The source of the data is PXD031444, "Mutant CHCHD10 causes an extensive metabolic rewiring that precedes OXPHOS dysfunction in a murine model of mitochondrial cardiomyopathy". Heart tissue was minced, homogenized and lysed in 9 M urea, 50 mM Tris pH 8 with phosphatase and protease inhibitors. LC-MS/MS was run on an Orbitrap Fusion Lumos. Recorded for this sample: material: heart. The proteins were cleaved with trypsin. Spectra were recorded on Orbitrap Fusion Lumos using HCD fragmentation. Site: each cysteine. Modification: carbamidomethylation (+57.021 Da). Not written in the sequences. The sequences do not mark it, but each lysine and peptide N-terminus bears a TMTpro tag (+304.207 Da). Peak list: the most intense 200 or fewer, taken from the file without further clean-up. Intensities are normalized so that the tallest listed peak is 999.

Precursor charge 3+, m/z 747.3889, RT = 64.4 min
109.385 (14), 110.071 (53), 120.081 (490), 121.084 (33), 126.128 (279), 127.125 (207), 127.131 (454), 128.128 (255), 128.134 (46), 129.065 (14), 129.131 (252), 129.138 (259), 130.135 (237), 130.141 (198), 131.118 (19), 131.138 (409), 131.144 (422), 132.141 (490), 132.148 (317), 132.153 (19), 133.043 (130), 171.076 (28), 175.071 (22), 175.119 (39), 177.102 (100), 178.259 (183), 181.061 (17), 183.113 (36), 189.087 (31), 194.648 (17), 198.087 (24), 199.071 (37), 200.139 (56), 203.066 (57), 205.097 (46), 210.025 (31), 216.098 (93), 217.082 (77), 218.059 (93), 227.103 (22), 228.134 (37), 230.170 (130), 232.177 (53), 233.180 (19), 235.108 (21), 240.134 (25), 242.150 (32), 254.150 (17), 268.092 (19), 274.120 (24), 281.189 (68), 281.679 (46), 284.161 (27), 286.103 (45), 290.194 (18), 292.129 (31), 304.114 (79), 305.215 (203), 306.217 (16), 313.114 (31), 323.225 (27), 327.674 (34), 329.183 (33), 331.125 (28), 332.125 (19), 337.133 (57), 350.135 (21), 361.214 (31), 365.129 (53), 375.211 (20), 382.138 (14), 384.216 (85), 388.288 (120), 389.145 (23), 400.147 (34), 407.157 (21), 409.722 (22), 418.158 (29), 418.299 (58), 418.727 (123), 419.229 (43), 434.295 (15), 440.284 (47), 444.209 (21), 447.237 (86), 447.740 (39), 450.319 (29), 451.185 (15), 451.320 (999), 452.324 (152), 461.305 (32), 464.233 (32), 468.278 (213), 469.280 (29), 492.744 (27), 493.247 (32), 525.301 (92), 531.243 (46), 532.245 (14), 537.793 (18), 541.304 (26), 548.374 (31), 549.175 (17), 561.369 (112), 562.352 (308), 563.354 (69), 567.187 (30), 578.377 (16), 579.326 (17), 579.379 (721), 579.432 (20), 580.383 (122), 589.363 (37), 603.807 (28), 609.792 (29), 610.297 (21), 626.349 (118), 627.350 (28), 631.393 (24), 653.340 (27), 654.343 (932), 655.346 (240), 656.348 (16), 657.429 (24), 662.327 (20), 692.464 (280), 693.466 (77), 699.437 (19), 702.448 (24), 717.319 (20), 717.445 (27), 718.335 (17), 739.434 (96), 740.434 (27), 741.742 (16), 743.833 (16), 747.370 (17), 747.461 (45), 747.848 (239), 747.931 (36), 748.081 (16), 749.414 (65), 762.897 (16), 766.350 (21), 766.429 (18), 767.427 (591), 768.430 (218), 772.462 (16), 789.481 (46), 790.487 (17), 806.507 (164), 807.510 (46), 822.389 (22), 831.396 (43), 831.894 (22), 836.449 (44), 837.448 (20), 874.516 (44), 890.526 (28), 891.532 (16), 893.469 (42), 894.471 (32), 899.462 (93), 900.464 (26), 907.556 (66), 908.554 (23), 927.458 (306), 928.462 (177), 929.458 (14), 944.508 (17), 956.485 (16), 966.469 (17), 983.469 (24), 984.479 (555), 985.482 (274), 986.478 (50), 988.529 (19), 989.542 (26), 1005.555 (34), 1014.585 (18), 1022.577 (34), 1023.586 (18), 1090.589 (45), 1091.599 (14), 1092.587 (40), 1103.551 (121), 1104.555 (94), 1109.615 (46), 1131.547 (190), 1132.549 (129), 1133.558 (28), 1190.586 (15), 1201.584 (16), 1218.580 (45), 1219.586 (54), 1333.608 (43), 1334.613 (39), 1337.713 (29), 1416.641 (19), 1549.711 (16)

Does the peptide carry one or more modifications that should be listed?
No reportable modification.

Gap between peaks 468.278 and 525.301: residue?
Between the peaks lies a gap of 57.023, matching glycine (G), for which the residue mass is 57.021.

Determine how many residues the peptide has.
The peptide has 14 residues.

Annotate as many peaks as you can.
ion	m/z
y1	451.320
y2	579.379
y2++	290.194
y3	692.464
y4	806.507
y5	907.556
y6	1022.577
y7	1109.615
b1	468.278
b2	525.301
b3	654.343
b4	767.427
b5	927.458
b6	984.479
b7	1131.547
b8	1218.580
b9	1333.608
y1-NH3	434.295
y2-H2O	561.369
y2-NH3	562.352
y2-NH3++	281.679
y4-NH3	789.481
y5-NH3	890.526
y6-NH3	1005.555
y7-NH3	1092.587
b4-H2O	749.414
b6-H2O	966.469
b10-H2O	1416.641
a1	440.284
a3	626.349
a4	739.434
a5	899.462
a6	956.485
a7	1103.551
a8	1190.586
int SD-CO	175.071
int GF-CO	177.102
int DT-CO	189.087
int TN-H2O	198.087
int DT-H2O	199.071
int NL-CO	200.139
int SD	203.066
int GF	205.097
int TN	216.098
int DT	217.082
int CG	218.059
int NL	228.134
int FS	235.108
int LQ	242.150
int IC	274.120
int SDT-H2O	286.103
int GFS	292.129
int SDT	304.114
int DTN-H2O	313.114
int TNL	329.183
int DTN	331.125
int FSD-H2O	332.125
int FSD	350.135
int CGF	365.129
int GFSD	407.157
int SDTN	418.158
int DTNL	444.209
int FSDT	451.185
Imm-F	120.081
Imm-C(cam)	133.043
whole tag	305.215
tag reporter	126.128
tag reporter	127.125
tag reporter	127.131
tag reporter	128.128
tag reporter	128.134
tag reporter	129.131
tag reporter	129.138
tag reporter	130.135
tag reporter	130.141
tag reporter	131.138
tag reporter	131.144
tag reporter	132.141
tag reporter	132.148
tag reporter	132.153
Imm-F iso1	121.084
whole tag iso1	306.217
y1 iso1	452.324
b1 iso1	469.280
y2-NH3 iso1	563.354
y2 iso1	580.383
a3 iso1	627.350
b3 iso1	655.346
b3 iso2	656.348
y3 iso1	693.466
a4 iso1	740.434
b4 iso1	768.430
y4-NH3 iso1	790.487
y4 iso1	807.510
y5-NH3 iso1	891.532
a5 iso1	900.464
y5 iso1	908.554
b5 iso1	928.462
b5 iso2	929.458
b6 iso1	985.482
b6 iso2	986.478
y6 iso1	1023.586
a7 iso1	1104.555
b7 iso1	1132.549
b7 iso2	1133.558
b8 iso1	1219.586
b9 iso1	1334.613

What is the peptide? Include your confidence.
{"YGEICGFSDTNLQK": "high"}

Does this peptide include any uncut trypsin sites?
None were missed.

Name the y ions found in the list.
y1, y2, y3, y4, y5, y6 and y7.

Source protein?
NLR family member X1 (Nlrx1, Q3TL44), residues 306 to 319.